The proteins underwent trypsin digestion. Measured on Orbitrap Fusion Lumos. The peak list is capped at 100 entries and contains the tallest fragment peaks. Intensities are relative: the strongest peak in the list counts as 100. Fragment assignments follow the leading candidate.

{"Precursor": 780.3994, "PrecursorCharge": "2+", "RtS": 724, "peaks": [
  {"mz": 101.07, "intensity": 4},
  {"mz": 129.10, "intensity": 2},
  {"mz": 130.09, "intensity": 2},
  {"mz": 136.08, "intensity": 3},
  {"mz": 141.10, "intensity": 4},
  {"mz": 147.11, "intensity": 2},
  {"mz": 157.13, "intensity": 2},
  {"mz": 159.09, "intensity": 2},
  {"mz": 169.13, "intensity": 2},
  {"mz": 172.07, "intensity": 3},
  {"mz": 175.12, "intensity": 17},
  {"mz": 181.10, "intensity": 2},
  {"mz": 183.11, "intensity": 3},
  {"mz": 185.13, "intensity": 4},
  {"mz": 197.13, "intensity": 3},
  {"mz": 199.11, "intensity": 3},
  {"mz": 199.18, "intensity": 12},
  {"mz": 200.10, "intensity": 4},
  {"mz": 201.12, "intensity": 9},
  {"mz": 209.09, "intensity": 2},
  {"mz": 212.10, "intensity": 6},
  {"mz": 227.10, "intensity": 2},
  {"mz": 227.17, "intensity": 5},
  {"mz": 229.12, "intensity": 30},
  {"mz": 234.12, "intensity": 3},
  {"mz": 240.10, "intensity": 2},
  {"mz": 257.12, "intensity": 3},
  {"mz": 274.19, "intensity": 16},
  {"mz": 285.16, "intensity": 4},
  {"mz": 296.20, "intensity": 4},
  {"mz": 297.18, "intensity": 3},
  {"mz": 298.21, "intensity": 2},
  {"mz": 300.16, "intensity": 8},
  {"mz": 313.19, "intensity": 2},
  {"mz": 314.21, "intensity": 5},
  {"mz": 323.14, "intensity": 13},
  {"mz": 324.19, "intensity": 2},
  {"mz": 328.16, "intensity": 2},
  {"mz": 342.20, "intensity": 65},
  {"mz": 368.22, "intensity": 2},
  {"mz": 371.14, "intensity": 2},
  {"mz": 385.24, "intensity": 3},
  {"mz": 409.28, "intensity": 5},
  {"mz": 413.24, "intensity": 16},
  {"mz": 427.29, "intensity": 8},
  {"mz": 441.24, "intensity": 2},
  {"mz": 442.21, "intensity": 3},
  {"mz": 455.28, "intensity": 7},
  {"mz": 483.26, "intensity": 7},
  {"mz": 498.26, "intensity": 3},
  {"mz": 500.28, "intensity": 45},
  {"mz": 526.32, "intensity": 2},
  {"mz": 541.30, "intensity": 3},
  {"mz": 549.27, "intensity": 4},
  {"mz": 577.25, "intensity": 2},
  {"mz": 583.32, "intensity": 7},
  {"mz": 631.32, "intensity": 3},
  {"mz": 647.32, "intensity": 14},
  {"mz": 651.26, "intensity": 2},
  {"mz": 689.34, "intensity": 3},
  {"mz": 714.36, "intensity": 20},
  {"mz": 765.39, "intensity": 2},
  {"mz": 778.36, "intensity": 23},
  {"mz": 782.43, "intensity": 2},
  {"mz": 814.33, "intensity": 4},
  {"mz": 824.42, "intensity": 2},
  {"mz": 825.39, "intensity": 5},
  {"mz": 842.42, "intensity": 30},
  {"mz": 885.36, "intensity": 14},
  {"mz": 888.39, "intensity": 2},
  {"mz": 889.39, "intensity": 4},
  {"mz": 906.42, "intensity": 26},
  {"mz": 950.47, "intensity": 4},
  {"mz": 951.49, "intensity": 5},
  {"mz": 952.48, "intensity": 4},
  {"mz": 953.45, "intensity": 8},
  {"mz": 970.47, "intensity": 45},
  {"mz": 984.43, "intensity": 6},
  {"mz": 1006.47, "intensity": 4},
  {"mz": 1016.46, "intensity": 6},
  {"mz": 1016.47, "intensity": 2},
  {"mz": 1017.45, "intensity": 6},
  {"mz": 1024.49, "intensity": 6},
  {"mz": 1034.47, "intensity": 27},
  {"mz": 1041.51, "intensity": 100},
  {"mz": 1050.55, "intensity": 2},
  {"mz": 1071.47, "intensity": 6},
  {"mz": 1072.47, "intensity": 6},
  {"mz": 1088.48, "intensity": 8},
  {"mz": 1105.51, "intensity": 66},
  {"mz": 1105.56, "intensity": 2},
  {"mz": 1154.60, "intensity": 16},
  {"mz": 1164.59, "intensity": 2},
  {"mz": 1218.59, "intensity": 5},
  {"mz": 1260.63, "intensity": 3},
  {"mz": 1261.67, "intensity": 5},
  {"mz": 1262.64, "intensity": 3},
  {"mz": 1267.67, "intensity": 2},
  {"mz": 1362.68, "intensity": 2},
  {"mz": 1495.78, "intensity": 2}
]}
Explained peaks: 175.12 (y1 +R); 274.19 (y2 +V); 500.28 (y4 +PE); 647.32 (y5 +M(+15.99)); 778.36 (y6 +M); 906.42 (y7 +Q); 1034.47 (y8 +Q); 1105.51 (y9 +A); 1218.59 (y10 +I); 229.12 (b2 +LD); 342.20 (b3 +L); 455.28 (b4 +I); 526.32 (b5 +A); 782.43 (b7 +QQ); 483.26 (y4-NH3); 583.32 (y5-CH4SO); 714.36 (y6-CH4SO); 842.42 (y7-CH4SO); 888.39 (y7-H2O); 889.39 (y7-NH3); 970.47 (y8-CH4SO); 1016.46 (y8-H2O); 1017.45 (y8-NH3); 1041.51 (y9-CH4SO); 1088.48 (y9-NH3); 1154.60 (y10-CH4SO); 324.19 (b3-H2O); 201.12 (a2); 314.21 (a3); 427.29 (a4); 157.13 (internal-IA-CO); 185.13 (internal-IA); 199.11 (internal-PE-CO); 199.18 (internal-LI-CO); 200.10 (internal-AQ); 209.09 (internal-PE-H2O); 227.10 (internal-PE); 227.17 (internal-LI); 257.12 (internal-QQ); 298.21 (internal-LIA); 313.19 (internal-IAQ); 328.16 (internal-AQQ); 413.24 (internal-DLIA); 101.07 (immonium Q)
Call: LDLIAQQMM(+15.99)PEVR, favoured, 80% or LDLIAQQM(+15.99)MPEVR, outside chance, 15%
Localization is not certain.
Precursor neutral mass: 1558.784 Da